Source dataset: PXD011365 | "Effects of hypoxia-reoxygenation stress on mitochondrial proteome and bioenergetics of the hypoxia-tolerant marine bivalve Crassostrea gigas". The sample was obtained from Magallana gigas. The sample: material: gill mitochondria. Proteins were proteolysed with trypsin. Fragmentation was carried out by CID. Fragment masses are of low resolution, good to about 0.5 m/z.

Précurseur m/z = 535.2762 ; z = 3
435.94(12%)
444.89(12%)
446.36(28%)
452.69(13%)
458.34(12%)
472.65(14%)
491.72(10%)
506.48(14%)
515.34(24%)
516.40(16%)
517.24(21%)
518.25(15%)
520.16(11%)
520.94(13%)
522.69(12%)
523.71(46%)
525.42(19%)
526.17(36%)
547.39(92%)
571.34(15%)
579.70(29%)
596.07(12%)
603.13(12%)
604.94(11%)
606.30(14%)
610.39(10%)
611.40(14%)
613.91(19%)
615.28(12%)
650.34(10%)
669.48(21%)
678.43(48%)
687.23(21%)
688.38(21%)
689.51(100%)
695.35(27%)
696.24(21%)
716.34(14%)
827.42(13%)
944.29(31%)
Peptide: VMEQDINNLTASIR
Match confidence: probable
Modified residues: none | Chemical formula: C66H114N20O24S | Calculated monoisotopic mass: 1602.8036 Da | Matched intensity: 24% | Backbone bonds with an ion: 6 of 13 | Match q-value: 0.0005
Matched peaks:
435.94(12%) <?>
444.89(12%) <y8++>
446.36(28%) <y4>
452.69(13%) <?>
458.34(12%) <?>
472.65(14%) <b8++>
491.72(10%) <?>
506.48(14%) <?>
515.34(24%) <?>
516.40(16%) <?>
517.24(21%) <?>
518.25(15%) <?>
520.16(11%) <?>
520.94(13%) <?>
522.69(12%) <?>
523.71(46%) <?>
525.42(19%) <?>
526.17(36%) <?>
547.39(92%) <y5>
571.34(15%) <?>
579.70(29%) <?>
596.07(12%) <?>
603.13(12%) <b5>
604.94(11%) <?>
606.30(14%) <?>
610.39(10%) <?>
611.40(14%) <?>
613.91(19%) <?>
615.28(12%) <b11++>
650.34(10%) <?>
669.48(21%) <?>
678.43(48%) <?>
687.23(21%) <?>
688.38(21%) <?>
689.51(100%) <?>
695.35(27%) <?>
696.24(21%) <?>
716.34(14%) <b6>
827.42(13%) <?>
944.29(31%) <b8>